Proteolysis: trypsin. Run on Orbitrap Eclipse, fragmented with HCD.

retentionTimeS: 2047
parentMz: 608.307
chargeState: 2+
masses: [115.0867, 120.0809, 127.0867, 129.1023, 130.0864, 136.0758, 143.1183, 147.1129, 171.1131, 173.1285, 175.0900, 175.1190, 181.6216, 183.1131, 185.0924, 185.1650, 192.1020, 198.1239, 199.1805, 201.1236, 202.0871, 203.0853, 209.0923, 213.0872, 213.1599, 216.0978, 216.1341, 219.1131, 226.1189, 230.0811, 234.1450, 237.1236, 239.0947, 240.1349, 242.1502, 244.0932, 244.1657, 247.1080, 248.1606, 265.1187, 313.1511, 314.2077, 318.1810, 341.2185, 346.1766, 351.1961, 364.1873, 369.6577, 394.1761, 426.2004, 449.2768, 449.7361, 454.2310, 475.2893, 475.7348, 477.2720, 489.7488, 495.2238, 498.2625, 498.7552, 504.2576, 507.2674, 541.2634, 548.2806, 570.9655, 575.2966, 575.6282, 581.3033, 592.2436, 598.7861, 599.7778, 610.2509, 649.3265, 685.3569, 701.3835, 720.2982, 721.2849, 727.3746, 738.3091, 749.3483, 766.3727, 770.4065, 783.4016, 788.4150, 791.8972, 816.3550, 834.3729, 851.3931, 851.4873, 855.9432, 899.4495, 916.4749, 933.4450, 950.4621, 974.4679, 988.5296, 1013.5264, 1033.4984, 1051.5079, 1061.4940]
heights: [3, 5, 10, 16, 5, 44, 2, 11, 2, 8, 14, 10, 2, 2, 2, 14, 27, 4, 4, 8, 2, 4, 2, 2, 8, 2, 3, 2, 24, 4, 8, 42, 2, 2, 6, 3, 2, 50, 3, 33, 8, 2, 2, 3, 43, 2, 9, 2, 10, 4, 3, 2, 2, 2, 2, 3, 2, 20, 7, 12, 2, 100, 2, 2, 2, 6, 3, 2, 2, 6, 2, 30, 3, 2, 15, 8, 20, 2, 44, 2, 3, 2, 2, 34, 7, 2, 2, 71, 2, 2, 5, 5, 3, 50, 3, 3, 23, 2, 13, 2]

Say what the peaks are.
{"129.10": "y1-H2O", "130.09": "y1-NH3", "147.11": "y1", "175.09": "a2", "203.09": "b2", "248.16": "y2", "313.15": "internal PQS", "351.20": "y6++", "449.74": "y8-H2O++", "454.23": "internal PENI", "475.29": "y4", "498.26": "y9-H2O++", "498.76": "y9-NH3++", "507.27": "y9++", "701.38": "y6", "770.41": "y7-H2O", "788.42": "y7", "899.45": "y8-NH3", "916.47": "y8", "1013.53": "y9"}

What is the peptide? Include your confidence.
AMPQSPENITK - 99%
Probable second peptide in the scan: YTVLQDTC[Carbamidomethyl]SK [z=2] - y2 234.15, b2 265.12, b3 364.19, y3 394.18, b4 477.27, y4 495.22, y5 610.25, y6 738.31, y7 851.39, y8 950.46, y9 1051.51